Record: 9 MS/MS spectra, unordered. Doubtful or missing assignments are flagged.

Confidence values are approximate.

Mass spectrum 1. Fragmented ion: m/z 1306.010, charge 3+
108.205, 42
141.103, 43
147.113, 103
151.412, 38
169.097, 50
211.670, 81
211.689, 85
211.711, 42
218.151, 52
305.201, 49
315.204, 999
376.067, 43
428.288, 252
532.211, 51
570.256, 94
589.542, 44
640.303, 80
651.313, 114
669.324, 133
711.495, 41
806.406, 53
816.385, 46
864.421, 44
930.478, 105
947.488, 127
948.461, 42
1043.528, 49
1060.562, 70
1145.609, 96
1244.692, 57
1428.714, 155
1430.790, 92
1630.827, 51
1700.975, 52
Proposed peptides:
* SVNADTVFILPNNSNIIM(ox)AANQAASVVDEQVFVIPAK	probable
Elemental formula: C173H279N45O56S
Theoretical neutral mass: 3915.0088 Da
Matched intensity: 71%
Backbone bonds with an ion: 9 of 36
Neutral mass: 3915.008 Da
Interpreted peaks:
ion	m/z
y1	147.113
y2	218.151
y3	315.204
y4	428.288
y10	1145.609
y11	1244.692
y13	1430.790
y27^2+	1428.714
b9	947.488
b10	1060.562
b2-18	169.097
b6-18	570.256
b7-18	669.324
b8-18	816.385
b10-17	1043.528
PNNSNI internal	640.303

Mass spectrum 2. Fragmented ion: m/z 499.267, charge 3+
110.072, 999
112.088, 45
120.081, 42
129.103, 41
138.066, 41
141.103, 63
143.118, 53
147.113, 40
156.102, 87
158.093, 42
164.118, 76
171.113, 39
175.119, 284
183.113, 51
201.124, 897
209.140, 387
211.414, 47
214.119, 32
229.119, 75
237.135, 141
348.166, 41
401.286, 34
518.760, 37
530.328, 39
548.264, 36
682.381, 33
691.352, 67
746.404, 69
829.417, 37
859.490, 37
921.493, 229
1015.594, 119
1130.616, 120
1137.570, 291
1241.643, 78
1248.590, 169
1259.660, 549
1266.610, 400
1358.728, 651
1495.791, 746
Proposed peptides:
* HVEDRLSEELLR	secure
Elemental formula: C63H106N20O22
Theoretical neutral mass: 1494.7791 Da
Matched intensity: 75%
Backbone bonds with an ion: 9 of 11
Neutral mass: 1494.779 Da
Interpreted peaks:
ion	m/z
y1	175.119
y3	401.286
y4	530.328
y6	746.404
y7	859.490
y8	1015.594
y9	1130.616
y10	1259.660
y11	1358.728
b2	237.135
b9^2+	548.264
y1-17	158.093
y10-18	1241.643
b3-18	348.166
a2	209.140
precursor	1495.791
LS-18 internal	183.113
LS internal	201.124
VE internal	229.119
imm(H)	110.072
imm(R-17)	112.088

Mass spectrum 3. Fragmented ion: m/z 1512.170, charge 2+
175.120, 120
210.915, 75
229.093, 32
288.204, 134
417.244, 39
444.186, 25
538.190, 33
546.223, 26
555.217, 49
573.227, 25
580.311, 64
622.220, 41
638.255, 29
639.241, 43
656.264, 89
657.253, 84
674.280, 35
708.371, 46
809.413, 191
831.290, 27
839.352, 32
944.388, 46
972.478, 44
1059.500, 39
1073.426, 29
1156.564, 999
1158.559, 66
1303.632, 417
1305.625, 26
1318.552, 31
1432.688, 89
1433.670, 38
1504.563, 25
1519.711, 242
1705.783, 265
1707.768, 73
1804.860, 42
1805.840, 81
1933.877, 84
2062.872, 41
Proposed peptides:
* ETNNNTC[+71.0371]IEEVWSEFPSYTQYEIR	probable
Neutral mass: 3022.325 Da
Interpreted peaks:
ion	m/z
y1	175.120
y2	288.204
y3	417.244
y4	580.311
y5	708.371
y6	809.413
y7	972.478
y8	1059.500
y9	1156.564
y10	1303.632
y11	1432.688
y12	1519.711
y13	1705.783
y14	1804.860
y15	1933.877
b5	573.227
b6	674.280
b11	1318.552
b5-18	555.217
b6-18	656.264
b6-17	657.253
b7-17	831.290
b8-17	944.388
b9-17	1073.426
NN internal	229.093
TNNN internal	444.186
C[+71.0371]IEE internal	546.223

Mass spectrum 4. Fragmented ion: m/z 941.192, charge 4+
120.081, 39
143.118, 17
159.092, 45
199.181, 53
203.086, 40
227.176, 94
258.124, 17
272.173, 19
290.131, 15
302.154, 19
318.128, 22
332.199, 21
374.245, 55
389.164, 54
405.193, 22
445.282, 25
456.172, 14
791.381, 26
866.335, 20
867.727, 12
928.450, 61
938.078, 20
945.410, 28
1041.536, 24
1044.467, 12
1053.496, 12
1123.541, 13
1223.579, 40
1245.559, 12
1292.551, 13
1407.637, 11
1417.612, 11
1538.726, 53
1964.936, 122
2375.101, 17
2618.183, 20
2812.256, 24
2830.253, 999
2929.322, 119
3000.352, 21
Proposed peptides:
* ILFAWMAVPDQDEGSHPTIDC[+71.0371]HWIHC[+71.0371]MTLPR	probable
Neutral mass: 3760.739 Da
Interpreted peaks:
ion	m/z
y2	272.173
y7	928.450
y8	1041.536
y11	1538.726
y15	1964.936
y19	2375.101
y20^2+	1245.559
y21	2618.183
y23	2830.253
y24	2929.322
y25	3000.352
y26^3+	1044.467
b2	227.176
b3	374.245
b4	445.282
y23-18	2812.256
a2	199.181
MA internal	203.086
AW internal	258.124
WM-28 internal	290.131
MAV internal	302.154
WM internal	318.128
LFA internal	332.199
AWM internal	389.164
FAW internal	405.193
PDQD internal	456.172
imm(F)	120.081
imm(W)	159.092

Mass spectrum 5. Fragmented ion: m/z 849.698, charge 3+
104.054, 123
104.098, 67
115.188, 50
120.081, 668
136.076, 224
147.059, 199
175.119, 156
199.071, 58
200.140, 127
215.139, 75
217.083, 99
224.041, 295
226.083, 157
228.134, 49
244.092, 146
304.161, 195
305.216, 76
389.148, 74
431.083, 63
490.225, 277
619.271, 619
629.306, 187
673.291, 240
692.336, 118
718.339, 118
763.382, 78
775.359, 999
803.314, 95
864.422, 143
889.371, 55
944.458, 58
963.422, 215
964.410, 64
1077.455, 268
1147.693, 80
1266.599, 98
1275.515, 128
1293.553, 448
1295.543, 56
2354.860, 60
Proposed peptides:
* ENYGNIEC[+71.0371]FISENGMGVEGEER	probable
Neutral mass: 2546.072 Da
Interpreted peaks:
ion	m/z
y1	175.119
y2	304.161
y4	490.225
y5	619.271
y6	718.339
y7	775.359
y9	963.422
y10	1077.455
y12	1293.553
b2	244.092
y8-17	889.371
y12-18	1275.515
b2-18	226.083
b3-18	389.148
b6-18	673.291
b7-17	803.314
SE-18 internal	199.071
NI-28 internal	200.140
SE internal	217.083
NI internal	228.134
imm(M)	104.054
imm(F)	120.081
imm(Y)	136.076

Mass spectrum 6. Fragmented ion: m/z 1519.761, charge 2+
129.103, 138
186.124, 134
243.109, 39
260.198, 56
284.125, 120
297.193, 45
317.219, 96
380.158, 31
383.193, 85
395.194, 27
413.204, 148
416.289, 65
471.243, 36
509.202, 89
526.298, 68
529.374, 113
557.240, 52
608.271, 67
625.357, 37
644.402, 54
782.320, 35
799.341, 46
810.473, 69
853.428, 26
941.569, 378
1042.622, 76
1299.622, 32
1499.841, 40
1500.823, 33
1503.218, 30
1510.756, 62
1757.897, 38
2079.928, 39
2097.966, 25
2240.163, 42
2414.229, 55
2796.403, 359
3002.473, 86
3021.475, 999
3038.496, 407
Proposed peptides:
* QNPGEVC[+71.0371]PAKWEEGGETLTPSLDLVGKI	probable
Neutral mass: 3037.507 Da
Interpreted peaks:
ion	m/z
y2	260.198
y3	317.219
y4	416.289
y5	529.374
y6	644.402
y9	941.569
y10	1042.622
y15	1499.841
y17	1757.897
y21	2240.163
y22	2414.229
y26	2796.403
b2	243.109
b7	799.341
b19	2097.966
b4-17	380.158
b5-17	509.202
b6-17	608.271
b7-17	782.320
b19-18	2079.928
precursor-18^2+	1510.756
GK internal	186.124
PGE internal	284.125
PAK internal	297.193
PGEV internal	383.193
PSLD internal	413.204
C[+71.0371]PAK internal	471.243
PGEVC[+71.0371] internal	557.240
PSLDLV internal	625.357

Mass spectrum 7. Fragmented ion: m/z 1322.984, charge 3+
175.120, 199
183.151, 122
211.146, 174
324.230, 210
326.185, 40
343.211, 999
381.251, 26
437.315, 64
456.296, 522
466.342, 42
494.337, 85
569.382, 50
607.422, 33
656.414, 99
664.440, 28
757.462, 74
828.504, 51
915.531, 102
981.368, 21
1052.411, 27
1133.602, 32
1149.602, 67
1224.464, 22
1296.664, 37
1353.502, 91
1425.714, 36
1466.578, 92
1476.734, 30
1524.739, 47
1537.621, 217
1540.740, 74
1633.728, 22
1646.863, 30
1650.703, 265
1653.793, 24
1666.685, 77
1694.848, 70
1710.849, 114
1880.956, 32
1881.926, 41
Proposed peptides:
* WVGMC[+71.0371]GEM[+15.9949]AGDEIAIPILLGLGLDEFSM[+15.9949]SATSILPAR	uncertain
* WVGM[+15.9949]C[+71.0371]GEMAGDEIAIPILLGLGLDEFSM[+15.9949]SATSILPAR	uncertain
Localization is not certain.
Neutral mass: 3965.930 Da
Interpreted peaks (first sequence):
ion	m/z
y1	175.120
y3	343.211
y4	456.296
y5	569.382
y6	656.414
y7	757.462
y8	828.504
y9	915.531
y11	1149.602
y12	1296.664
y13	1425.714
y14	1540.740
y16	1710.849
y18	1880.956
b8	981.368
b9	1052.411
b11	1224.464
b12	1353.502
b13	1466.578
b14	1537.621
b15	1650.703
y3-17	326.185
y14-64	1476.734
y36-18^2+	1881.926
IP-28 internal	183.151
IP internal	211.146
IPI internal	324.230
IPIL internal	437.315
PILLG internal	494.337
PILLGL internal	607.422

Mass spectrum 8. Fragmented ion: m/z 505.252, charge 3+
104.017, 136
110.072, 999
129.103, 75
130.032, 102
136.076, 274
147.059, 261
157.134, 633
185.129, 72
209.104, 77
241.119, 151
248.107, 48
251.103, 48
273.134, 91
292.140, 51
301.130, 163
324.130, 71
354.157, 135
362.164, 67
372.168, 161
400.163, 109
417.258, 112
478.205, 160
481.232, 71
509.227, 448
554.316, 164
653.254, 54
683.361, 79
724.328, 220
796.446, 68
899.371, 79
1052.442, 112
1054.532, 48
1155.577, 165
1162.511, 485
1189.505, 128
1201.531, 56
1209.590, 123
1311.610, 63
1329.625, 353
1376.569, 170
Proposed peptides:
* AIC[+71.0371]TEELEHGGRK	probable
Neutral mass: 1512.734 Da
Interpreted peaks:
ion	m/z
y4	417.258
y5	554.316
y6	683.361
y7	796.446
y9	1054.532
y10	1155.577
y11	1329.625
b2	185.129
y1-18	129.103
y11-18	1311.610
a2	157.134
EHG internal	324.130
imm(H)	110.072

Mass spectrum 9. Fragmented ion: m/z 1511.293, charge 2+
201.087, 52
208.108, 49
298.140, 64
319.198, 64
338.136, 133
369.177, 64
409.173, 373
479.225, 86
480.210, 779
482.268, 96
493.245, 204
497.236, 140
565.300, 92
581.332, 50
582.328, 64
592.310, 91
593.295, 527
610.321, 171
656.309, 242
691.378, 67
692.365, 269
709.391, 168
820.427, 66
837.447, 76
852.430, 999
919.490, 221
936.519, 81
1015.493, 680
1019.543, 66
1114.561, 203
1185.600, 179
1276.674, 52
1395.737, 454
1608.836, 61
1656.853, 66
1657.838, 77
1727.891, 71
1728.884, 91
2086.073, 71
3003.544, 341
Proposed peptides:
* QPEAAIVQVTSGLAFNPLAVYPVYC[+71.0371]ATK	probable
Neutral mass: 3020.571 Da
Interpreted peaks:
ion	m/z
y3	319.198
y4	493.245
y5	656.309
y7	852.430
y8	1015.493
y9	1114.561
y10	1185.600
y12	1395.737
y14	1656.853
y15	1727.891
y19	2086.073
b5	497.236
b6	610.321
b7	709.391
b8	837.447
b9	936.519
b2-18	208.108
b3-17	338.136
b4-17	409.173
b5-18	479.225
b5-17	480.210
b6-18	592.310
b6-17	593.295
b7-18	691.378
b7-17	692.365
b8-17	820.427
b9-17	919.490
b16-18	1608.836
a6	582.328
EA internal	201.087
PEA internal	298.140
PEAA internal	369.177
PEAAIV internal	581.332
y15 isotope	1728.884

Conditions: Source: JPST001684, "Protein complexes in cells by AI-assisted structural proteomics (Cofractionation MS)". Sample: Bacillus subtilis subsp. subtilis str. 168. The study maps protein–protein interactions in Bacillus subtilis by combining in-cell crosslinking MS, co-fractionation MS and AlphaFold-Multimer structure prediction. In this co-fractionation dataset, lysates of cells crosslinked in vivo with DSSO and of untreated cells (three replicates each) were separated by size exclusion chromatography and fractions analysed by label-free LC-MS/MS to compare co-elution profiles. The enzyme used for digestion was trypsin. Data acquired on Q Exactive.